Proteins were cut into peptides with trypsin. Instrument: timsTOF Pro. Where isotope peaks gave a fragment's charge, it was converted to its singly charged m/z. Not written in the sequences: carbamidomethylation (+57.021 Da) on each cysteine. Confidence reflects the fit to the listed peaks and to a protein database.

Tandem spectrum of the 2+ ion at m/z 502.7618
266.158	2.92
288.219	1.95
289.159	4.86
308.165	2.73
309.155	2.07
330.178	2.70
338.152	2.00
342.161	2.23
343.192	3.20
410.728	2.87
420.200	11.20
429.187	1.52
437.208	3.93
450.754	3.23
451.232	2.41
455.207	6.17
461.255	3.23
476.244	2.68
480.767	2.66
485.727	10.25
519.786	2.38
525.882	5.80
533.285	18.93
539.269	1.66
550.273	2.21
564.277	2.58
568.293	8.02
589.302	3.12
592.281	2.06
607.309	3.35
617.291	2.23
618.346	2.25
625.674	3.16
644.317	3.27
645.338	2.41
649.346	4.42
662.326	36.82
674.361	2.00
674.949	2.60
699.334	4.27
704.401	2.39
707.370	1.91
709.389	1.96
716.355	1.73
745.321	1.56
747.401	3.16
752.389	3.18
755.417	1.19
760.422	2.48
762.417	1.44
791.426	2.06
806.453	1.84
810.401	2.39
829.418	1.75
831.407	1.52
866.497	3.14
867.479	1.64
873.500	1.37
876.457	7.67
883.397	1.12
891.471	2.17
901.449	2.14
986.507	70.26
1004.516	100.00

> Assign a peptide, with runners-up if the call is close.
QK(hib)ELMNR [0.90]

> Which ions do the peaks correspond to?
289.159 [y2]; 420.200 [y3]; 533.285 [y4]; 662.326 [y5]; 876.457 [y6]; 343.192 [b2]; 716.355 [b5]; 644.317 [y5-H2O]; 455.207 [b3-NH3]; 568.293 [b4-NH3]; 699.334 [b5-NH3]; 1004.516 [p]

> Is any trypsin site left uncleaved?
Missed sites: 0.